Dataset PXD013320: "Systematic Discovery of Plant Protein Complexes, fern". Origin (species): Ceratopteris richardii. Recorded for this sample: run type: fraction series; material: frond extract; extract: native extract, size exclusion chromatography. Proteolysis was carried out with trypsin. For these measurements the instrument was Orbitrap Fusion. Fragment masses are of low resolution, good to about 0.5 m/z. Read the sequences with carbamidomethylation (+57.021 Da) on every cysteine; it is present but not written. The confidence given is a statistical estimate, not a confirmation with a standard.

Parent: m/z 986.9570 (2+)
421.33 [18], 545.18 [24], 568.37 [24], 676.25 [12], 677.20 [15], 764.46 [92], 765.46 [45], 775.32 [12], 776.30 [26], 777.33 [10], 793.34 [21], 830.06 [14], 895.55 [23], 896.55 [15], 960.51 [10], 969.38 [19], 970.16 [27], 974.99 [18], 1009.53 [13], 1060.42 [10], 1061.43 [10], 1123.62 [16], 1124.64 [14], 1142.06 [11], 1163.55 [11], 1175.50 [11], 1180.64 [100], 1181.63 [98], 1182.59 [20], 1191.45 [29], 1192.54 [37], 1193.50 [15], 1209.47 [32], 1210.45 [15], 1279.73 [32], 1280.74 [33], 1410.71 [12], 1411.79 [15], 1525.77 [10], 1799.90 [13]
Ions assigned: 1180.64 -> y10, 764.46 -> y6, 765.46 -> y6 isotope, 1192.54 -> b11-NH3, 1209.47 -> b11, 1279.73 -> y11, 1191.45 -> b11-H2O, 776.30 -> b7-NH3, 545.18 -> b5-H2O, 568.37 -> y4, 895.55 -> y7, 793.34 -> b7, 421.33 -> y3, 1123.62 -> y9, 677.20 -> b6-NH3, 896.55 -> y7 isotope, 1193.50 -> b11-NH3 isotope, 1210.45 -> b11 isotope, 1009.53 -> y8, 775.32 -> b7-H2O, 676.25 -> b6-H2O, 1410.71 -> y12, 1163.55 -> y10-NH3, 1061.43 -> b10-NH3, 1060.42 -> b10-H2O, 1525.77 -> y13, 777.33 -> b7-NH3 isotope
Sequence: EGNFDMVGNNMPVFFVR (99%)
Mods: none | Precursor error: +1.2 ppm | Cleavages seen: 10 of 16 | Protein's organism: Ceratopteris richardii | Order not shown by the fragments: E1-F4, P12-V13, F15-R17